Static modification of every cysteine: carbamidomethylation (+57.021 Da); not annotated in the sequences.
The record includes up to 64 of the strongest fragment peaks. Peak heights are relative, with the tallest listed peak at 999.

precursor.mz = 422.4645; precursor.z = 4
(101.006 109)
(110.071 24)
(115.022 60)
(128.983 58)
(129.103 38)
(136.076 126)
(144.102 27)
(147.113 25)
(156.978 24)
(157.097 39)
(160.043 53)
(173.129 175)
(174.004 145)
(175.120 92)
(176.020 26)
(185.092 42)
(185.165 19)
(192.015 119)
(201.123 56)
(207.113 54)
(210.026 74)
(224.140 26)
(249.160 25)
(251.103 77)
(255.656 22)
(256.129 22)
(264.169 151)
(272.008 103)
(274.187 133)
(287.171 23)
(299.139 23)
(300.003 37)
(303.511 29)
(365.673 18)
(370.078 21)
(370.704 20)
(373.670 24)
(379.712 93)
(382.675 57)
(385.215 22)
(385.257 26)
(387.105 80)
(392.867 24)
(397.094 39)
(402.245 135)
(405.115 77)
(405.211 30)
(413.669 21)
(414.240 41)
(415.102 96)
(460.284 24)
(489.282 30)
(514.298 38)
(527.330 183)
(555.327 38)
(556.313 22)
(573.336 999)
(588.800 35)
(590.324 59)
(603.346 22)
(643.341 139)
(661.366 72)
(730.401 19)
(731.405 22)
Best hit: AYYLHNGHGDVTALR (0.90)
Modifications: none | Molecular formula: C75H111N23O22 | Theoretical neutral mass: 1685.8274 Da | Precursor error: +0.9 ppm | Intensity explained: 9% | Bonds covered: 4 of 14 | Measured neutral mass: 1685.829 Da | Order taken from the database: A1-L4, H5-H8, G9-V11, T12-L14
Peak identities: 175.120 (y1), 460.284 (y4), 731.405 (y7), 588.800 (y11(2+)), 392.867 (y11(3+)), 207.113 (a2), 110.071 (imm H), 136.076 (imm Y)

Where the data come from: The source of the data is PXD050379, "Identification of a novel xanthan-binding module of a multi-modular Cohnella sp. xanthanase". The sample derives from Cohnella sp. Experimental condition: strain: 56 VKM B-36720; genome: JAZDQE000000000; material: culture supernatant (secretome); extract: in-gel tryptic digest. The digesting enzyme was trypsin. Instrument: Q Exactive HF (fragmentation by HCD).